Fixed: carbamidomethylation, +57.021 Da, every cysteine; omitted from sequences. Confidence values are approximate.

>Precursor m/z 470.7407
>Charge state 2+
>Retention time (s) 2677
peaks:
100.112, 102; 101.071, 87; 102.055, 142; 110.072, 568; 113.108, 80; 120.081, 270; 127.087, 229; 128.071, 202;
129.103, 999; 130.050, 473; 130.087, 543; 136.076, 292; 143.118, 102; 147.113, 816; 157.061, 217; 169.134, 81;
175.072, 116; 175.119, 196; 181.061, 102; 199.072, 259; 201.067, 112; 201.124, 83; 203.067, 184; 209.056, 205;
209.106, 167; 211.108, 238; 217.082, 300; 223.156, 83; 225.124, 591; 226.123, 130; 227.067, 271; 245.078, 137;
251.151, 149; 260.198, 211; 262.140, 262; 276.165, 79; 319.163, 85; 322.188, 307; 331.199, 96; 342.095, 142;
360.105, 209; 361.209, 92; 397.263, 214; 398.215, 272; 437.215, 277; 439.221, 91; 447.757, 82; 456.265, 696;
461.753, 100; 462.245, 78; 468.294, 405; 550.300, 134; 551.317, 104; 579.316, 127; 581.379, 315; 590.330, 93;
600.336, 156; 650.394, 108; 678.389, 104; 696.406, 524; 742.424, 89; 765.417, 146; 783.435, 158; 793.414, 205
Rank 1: [+42.0106]-DSDLAHIK [85%]; alternatively another sequence or form [15%]
Mods: acetylation on the N-terminus
Formula: C40H65N11O15
Calculated monoisotopic mass: 939.4662 Da
Intensity explained: 47%
Backbone bonds with an ion: 6 of 7
Precursor neutral mass: 939.467 Da
Order taken from the database: A5-H6
Annotated peaks:
mz,ion
110.072,H immonium
129.103,y1-H2O
130.050,a1
130.087,y1-NH3
147.113,y1
217.082,a2
227.067,b2-H2O
245.078,b2
260.198,y2
322.188,internal LAH
342.095,b3-H2O
360.105,b3
437.215,internal DLAH
468.294,y4
581.379,y5
678.389,y6-H2O
696.406,y6
783.435,y7

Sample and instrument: Material from Bombyx mori was analysed. The sample: material: whole animal; time: pupa, day 3 post-pupation; stage: pupa. Enzyme used for proteolysis: trypsin. Spectra were acquired by HCD fragmentation; the instrument was Orbitrap Exploris 480.